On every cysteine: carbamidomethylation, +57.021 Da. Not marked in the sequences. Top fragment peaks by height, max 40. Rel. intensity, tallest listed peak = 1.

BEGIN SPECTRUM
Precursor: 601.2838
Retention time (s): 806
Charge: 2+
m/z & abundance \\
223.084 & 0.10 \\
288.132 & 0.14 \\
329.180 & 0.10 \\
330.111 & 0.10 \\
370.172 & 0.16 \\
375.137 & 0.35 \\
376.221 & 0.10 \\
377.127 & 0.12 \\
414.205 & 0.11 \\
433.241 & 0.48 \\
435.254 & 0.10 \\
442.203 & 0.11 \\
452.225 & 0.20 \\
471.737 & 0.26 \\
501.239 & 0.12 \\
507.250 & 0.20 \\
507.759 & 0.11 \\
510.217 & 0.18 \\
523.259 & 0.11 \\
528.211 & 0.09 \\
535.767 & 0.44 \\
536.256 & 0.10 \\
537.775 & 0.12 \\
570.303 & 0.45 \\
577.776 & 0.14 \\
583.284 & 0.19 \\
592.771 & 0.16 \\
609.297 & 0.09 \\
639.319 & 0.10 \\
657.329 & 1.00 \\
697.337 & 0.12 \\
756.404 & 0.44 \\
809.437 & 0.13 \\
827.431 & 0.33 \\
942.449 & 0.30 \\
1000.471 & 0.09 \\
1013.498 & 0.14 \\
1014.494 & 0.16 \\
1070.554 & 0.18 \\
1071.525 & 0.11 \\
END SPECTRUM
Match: MGADAVSHGATGK, 0.99
Modifications: none
Chemical formula: C48H80N16O18S
Theoretical neutral mass: 1200.5557 Da
Error: -2.2 ppm
Explained intensity: 63%
Backbone bonds with an ion: 9 of 12
Protein match: Argininosuccinate synthase (argG, B8GXL9)
Organism: Caulobacter vibrioides
Residues whose order the peaks leave open: A10-K13
Peaks accounted for:
- 375.137: b4
- 376.221: y4
- 433.241: y5
- 471.737: y10²⁺
- 507.250: y11²⁺
- 535.767: y12²⁺
- 570.303: y6
- 592.771: precursor-NH3²⁺
- 639.319: y7-H2O
- 657.329: y7
- 756.404: y8
- 809.437: y9-H2O
- 827.431: y9
- 942.449: y10
- 1013.498: y11
- 1014.494: y11 isotope

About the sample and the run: The sample was obtained from Caulobacter vibrioides NA1000. Sample details: strain: NA1000; material: whole cells. enzyme=trypsin. The measurements were made on timsTOF Pro.